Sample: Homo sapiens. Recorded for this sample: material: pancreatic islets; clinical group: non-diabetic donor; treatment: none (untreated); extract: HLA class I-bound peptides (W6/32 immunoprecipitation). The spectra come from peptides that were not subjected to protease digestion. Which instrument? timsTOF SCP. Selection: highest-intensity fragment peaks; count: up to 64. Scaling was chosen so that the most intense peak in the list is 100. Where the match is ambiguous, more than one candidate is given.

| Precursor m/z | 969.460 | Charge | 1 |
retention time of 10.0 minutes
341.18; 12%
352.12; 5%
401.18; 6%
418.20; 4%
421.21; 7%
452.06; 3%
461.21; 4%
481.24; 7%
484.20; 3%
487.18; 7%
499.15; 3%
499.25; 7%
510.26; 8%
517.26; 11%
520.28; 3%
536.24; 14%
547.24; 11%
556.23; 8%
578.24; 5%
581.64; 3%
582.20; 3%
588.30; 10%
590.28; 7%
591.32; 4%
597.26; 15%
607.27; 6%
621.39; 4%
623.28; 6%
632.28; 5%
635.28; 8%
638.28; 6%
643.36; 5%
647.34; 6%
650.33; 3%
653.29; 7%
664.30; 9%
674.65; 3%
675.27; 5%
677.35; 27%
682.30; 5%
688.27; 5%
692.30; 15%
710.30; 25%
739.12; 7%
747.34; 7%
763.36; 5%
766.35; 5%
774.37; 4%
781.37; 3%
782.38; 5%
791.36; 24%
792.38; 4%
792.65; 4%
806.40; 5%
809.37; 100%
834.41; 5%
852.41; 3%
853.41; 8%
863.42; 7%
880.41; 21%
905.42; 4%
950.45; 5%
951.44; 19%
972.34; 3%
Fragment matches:
ion	m/z
y_7	677.35
y_8	806.40
b_3	421.21
b_4	536.24
b_6	710.30
b_7	809.37
b_8	880.41
b_6-H2O	692.30
b_7-H2O	791.36
a_6	682.30
a_7	781.37
a_8	852.41
p-H2O	951.44
int. KDSS	418.20
Possible identities:
1. YEKDSSVAA [99%]
Modifications: none
Monoisotopic mass: 968.4451 Da
Matched intensity: 48%
Bonds covered: 7 of 8
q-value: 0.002
Species: Homo sapiens
Order not shown by the fragments: none